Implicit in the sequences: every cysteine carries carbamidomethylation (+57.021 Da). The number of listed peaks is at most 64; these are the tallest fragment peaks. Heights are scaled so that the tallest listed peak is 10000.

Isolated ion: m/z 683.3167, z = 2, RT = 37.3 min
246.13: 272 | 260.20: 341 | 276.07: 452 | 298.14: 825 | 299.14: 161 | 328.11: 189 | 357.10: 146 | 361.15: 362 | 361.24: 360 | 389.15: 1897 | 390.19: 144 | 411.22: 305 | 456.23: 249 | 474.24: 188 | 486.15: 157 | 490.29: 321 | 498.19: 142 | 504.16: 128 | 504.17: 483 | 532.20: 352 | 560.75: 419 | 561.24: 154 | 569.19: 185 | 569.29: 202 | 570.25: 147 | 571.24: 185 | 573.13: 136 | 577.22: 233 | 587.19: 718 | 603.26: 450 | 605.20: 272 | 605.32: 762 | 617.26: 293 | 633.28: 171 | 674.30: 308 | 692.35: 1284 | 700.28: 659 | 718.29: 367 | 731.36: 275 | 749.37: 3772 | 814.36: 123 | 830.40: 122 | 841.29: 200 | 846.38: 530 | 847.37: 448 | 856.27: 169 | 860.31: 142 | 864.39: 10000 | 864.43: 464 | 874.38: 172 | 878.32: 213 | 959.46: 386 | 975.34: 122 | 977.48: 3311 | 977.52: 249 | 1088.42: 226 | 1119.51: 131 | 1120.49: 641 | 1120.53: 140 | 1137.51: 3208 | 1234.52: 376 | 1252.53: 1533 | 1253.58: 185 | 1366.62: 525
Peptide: IDCLDGSDETLK
Assignment confidence: almost certain, 99%
Close rivals: none found
Mods: only the fixed ones
Elemental formula: C55H92N14O24S
Monoisotopic mass: 1364.6130 Da
Intensity explained: 76%
Bond coverage: 10 of 11
Source protein: trypsin (cfi, A0A8D0DBK5)
Stretches of unproven order: L11-K12
Marked peaks: 260.20 y2, 361.24 y3, 490.29 y4, 605.32 y5, 692.35 y6, 749.37 y7, 864.39 y8, 977.48 y9, 1137.51 y10, 1252.53 y11, 389.15 b3, 617.26 b5, 731.36 y7-H2O, 846.38 y8-H2O, 847.37 y8-NH3, 959.46 y9-H2O, 1119.51 y10-H2O, 1120.49 y10-NH3, 560.75 y10-NH3++, 1234.52 y11-H2O, 1088.42 b10-H2O, 361.15 a3, 276.07 internal-DC, 504.17 internal-DCLD

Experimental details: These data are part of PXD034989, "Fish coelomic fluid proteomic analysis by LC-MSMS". The protease here was trypsin. Data acquired on timsTOF Pro.